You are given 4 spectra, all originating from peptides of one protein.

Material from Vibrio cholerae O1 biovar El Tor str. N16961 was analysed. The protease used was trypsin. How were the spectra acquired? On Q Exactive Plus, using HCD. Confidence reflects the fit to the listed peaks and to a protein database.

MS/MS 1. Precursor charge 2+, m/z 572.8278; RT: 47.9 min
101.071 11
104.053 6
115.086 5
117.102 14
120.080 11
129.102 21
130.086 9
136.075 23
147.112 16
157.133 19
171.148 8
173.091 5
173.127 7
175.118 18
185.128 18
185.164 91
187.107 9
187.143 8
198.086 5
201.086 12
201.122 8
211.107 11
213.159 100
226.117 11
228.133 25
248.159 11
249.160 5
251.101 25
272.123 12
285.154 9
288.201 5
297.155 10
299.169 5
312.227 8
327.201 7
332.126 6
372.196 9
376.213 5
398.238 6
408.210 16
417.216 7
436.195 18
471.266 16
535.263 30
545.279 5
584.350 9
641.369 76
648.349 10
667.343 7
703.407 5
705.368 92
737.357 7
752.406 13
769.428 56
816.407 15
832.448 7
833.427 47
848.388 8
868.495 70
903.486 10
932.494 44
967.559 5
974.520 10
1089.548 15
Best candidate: IVVQGIVNM(ox)R
Conf.: 0.99
Close rivals: none
Peak identities: Q immonium = 101.07, M immonium = 104.05, y1 = 175.12, a2 = 185.16, b2 = 213.16, internal-VQ = 228.13, internal-VQG = 285.15, internal-QGI = 299.17, b3 = 312.23, internal-VVQ = 327.20, y3-CH4SO = 372.20, internal-VQGI = 398.24, y7(2+) = 417.22, y3 = 436.20, y4-CH4SO = 471.27, y4 = 535.26, y5-CH4SO = 584.35, y6-CH4SO = 641.37, y5 = 648.35, y6 = 705.37, y7-CH4SO = 769.43, y7-NH3 = 816.41, y7 = 833.43, y8-CH4SO = 868.50, y8 = 932.49, y9-CH4SO = 967.56

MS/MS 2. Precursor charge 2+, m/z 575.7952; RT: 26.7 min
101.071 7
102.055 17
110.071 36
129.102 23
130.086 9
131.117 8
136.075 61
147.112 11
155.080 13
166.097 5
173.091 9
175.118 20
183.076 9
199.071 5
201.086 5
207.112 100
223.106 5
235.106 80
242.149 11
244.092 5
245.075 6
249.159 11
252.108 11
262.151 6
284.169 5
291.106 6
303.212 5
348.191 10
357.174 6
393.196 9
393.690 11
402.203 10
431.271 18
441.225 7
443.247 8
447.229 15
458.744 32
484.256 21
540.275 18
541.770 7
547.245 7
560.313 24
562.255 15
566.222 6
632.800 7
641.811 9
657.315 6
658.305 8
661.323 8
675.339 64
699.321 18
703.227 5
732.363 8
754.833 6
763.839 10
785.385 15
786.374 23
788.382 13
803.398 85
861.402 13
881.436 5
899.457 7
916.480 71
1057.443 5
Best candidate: AYLQDEQRK
Conf.: 0.99
Close rivals: none
Peak identities: Q immonium = 101.07, E immonium = 102.06, y1-H2O = 129.10, y1-NH3 = 130.09, Y immonium = 136.08, y1 = 147.11, a2 = 207.11, b2 = 235.11, internal-LQ = 242.15, internal-QD = 244.09, internal-DE = 245.08, y2 = 303.21, b3 = 348.19, internal-LQD = 357.17, y6-H2O(2+) = 393.20, y6-NH3(2+) = 393.69, y6(2+) = 402.20, y3 = 431.27, y7(2+) = 458.74, y8(2+) = 540.28, y4 = 560.31, y5 = 675.34, y6-H2O = 785.39, y6-NH3 = 786.37, y6 = 803.40, y7-NH3 = 899.46, y7 = 916.48

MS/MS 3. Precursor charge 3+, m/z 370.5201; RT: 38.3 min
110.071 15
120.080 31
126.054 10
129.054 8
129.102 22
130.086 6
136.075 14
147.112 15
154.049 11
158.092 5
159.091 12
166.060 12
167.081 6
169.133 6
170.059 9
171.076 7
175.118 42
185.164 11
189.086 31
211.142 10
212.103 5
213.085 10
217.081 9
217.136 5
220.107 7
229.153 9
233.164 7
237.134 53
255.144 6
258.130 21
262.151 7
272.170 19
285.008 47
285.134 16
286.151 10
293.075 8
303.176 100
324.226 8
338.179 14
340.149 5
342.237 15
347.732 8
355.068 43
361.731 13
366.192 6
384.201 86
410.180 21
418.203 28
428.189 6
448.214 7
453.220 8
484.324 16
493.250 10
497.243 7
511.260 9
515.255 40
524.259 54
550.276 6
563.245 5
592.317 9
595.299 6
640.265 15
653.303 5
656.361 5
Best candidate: VHFPNPDQR
Conf.: 0.99
Close rivals: none
Peak identities: H immonium = 110.07, F immonium = 120.08, y1-NH3 = 158.09, y1 = 175.12, internal-PN = 212.10, internal-PD = 213.09, b2 = 237.13, y4(2+) = 258.13, internal-HF = 285.13, y2-NH3 = 286.15, y2 = 303.18, b3-H2O = 366.19, b3 = 384.20, y3 = 418.20, y4-H2O = 497.24, y4 = 515.26, b5 = 595.30

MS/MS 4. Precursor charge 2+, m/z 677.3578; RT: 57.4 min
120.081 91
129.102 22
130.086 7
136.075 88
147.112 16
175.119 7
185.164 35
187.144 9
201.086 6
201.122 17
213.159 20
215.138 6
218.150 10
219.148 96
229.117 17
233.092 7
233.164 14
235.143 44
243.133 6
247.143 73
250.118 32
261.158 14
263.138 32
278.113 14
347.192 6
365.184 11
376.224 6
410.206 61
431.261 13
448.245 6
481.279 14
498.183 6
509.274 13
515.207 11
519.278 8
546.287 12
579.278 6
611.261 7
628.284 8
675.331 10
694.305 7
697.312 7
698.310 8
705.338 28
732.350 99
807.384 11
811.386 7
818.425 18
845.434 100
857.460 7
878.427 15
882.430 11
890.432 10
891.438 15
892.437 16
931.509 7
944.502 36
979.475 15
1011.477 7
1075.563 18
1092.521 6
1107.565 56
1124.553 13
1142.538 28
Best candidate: FVYVIGEDNVAK
Conf.: 0.99
Close rivals: none
Peak identities: F immonium = 120.08, y1-H2O = 129.10, y1-NH3 = 130.09, Y immonium = 136.08, y1 = 147.11, internal-VI-CO = 185.16, y2-NH3 = 201.12, internal-VI = 213.16, y2 = 218.15, a2 = 219.15, internal-VY-CO = 235.14, b2 = 247.14, internal-VY = 263.14, internal-YVI = 376.22, b3 = 410.21, y4 = 431.26, a4 = 481.28, b4 = 509.27, y5 = 546.29, y6 = 675.33, y7 = 732.35, y8 = 845.43, y9 = 944.50, y10 = 1107.57

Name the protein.
Uncharacterized protein (VC_0913, Q9KTI9).

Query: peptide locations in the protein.
AYLQDEQRK (104-112), VHFPNPDQR (244-252), FVYVIGEDNVAK (286-297), IVVQGIVNMR (323-332).

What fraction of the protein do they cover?
Residues covered: 40; residues in the protein: 352; coverage: 11%.